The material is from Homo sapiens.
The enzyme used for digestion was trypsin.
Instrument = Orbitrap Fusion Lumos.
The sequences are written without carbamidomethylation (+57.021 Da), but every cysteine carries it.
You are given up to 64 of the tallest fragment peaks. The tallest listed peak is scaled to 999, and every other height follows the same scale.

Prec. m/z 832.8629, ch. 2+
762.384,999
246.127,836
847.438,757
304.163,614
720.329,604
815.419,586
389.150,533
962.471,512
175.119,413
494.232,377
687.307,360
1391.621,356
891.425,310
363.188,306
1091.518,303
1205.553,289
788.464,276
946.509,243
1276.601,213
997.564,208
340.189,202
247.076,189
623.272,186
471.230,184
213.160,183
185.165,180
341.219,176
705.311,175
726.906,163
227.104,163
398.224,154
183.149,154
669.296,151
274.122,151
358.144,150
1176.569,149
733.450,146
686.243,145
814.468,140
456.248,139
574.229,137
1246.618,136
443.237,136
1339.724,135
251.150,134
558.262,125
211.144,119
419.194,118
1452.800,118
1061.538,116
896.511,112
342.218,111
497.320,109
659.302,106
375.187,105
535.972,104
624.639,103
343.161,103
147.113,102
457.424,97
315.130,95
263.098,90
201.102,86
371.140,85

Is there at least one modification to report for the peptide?
No, none to report.

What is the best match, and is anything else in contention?
  CLDANEAEPVFDER, 0.99

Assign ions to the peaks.
175.119 is y1, 227.104 is internal EP, 246.127 is a2, 274.122 is b2, 304.163 is y2, 315.130 is internal ANE, 371.140 is b3-H2O, 389.150 is b3, 419.194 is y3, 574.229 is b5, 686.243 is b6-NH3, 687.307 is y12-H2O++, 762.384 is y6, 891.425 is y7, 962.471 is y8, 1091.518 is y9, 1205.553 is y10, 1276.601 is y11, 1391.621 is y12

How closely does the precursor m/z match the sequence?
With a calculated m/z of 832.8647, the error comes to -2.1 ppm.

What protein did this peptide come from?
Anion exchange protein 2 (SLC4A2, P04920), residues 1215 to 1228.